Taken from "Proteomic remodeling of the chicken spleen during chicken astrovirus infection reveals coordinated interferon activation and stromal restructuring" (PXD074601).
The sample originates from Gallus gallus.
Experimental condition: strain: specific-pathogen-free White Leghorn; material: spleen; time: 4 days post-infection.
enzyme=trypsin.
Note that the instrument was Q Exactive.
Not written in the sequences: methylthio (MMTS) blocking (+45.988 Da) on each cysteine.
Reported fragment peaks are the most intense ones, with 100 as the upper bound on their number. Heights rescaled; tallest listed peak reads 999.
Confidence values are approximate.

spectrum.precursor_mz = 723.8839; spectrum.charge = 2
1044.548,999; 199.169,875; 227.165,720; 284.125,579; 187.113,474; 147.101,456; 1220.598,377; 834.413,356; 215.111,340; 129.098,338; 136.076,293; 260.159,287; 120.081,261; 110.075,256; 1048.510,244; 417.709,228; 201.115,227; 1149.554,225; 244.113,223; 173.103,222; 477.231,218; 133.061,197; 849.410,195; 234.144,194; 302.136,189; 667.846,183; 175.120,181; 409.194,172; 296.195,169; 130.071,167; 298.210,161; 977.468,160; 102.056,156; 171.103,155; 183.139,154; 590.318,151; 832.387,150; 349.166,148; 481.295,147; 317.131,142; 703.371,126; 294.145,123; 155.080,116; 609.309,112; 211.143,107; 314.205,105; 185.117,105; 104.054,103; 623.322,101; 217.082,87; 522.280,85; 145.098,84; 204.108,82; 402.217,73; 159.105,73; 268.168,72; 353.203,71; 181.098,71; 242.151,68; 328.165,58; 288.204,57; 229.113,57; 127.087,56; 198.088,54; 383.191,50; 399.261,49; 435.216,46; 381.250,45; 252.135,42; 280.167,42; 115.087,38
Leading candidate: LLATAQQMLQDSK
Posterior probability: 99%
Alternatives: none
Cleavages seen: 9 of 12 | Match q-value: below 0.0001 | Species: Gallus gallus | Observed mass: 1445.753 Da | Order not fixed by the main ion series: Q7-M8, S12-K13
What each peak is: immonium M at 104.05, y2 at 234.14, b3 at 298.21, y3 at 349.17, b4-18 at 381.25, b4 at 399.26, y4 at 477.23, y5 at 590.32, y7-17 at 832.39, y7 at 849.41, y8 at 977.47, y9 at 1048.51, y10 at 1149.55, y11 at 1220.60